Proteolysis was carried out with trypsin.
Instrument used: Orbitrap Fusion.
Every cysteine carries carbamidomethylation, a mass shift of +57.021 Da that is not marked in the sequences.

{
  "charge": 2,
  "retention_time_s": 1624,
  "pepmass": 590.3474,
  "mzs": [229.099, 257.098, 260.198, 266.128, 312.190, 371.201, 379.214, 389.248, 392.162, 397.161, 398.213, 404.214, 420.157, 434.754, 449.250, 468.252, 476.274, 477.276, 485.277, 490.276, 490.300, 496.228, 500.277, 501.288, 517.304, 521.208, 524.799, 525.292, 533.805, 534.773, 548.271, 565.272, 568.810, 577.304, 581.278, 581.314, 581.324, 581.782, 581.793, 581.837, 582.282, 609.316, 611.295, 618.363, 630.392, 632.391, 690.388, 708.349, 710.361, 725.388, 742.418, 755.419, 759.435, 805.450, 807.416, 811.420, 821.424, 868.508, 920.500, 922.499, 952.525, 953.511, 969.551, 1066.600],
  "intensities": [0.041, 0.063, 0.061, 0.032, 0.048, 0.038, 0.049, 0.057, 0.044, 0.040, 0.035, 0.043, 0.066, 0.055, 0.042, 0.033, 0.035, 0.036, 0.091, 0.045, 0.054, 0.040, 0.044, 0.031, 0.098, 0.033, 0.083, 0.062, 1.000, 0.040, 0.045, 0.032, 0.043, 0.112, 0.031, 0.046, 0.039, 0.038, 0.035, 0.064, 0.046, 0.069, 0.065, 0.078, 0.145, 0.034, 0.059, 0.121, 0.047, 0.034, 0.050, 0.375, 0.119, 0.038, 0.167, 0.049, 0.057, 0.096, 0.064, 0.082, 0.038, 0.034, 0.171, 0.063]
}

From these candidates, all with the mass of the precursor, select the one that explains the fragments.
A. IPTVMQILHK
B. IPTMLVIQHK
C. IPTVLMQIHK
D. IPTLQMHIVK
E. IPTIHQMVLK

Best fit: E

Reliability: 0.99
Annotated peaks: 533.805 y9++ | 755.419 y6 | 969.551 y8 | 708.349 internal PTIHQM | 577.304 internal PTIHQ | 868.508 y7 | 485.277 y8++ | 524.799 y9-H2O++ | 618.363 y5 | 581.837 precursor-NH3++ | 920.500 b8 | 1066.600 y9 | 525.292 y9-NH3++ | 260.198 y2 | 690.388 b6 | 821.424 b7 | 434.754 y7++ | 490.300 y4 | 312.190 b3 | 449.250 internal PTIH | 496.228 internal HQMV | 397.161 internal HQM | 952.525 y8-NH3 | 476.274 y8-H2O++